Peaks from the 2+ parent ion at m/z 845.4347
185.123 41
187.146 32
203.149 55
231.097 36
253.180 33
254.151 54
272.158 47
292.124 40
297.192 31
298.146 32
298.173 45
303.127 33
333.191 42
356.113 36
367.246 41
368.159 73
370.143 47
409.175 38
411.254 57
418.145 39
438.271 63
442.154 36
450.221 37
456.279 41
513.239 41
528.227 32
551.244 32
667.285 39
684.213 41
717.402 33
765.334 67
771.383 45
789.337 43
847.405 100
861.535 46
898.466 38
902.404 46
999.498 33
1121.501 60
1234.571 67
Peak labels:
y10 1234.571
y6 765.334
b5-H2O 438.271
y9 1121.501
b3-H2O 254.151
b3 272.158
y2 333.191
b5 456.279
Leading candidate: LGTLALIDQSETDWK (good, 85%); alternatively other (speculative, 15%)
Precursor mass error: -4.3 ppm
Share of listed intensity explained: 25%
Protein's organism: Rattus norvegicus
Measured neutral mass: 1688.855 Da

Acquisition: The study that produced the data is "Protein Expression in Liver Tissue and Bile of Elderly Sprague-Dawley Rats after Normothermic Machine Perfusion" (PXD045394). Sample source (organism): Rattus norvegicus. The sample: strain: Sprague-Dawley; material: liver tissue. Digestion: trypsin. The data come from impact II.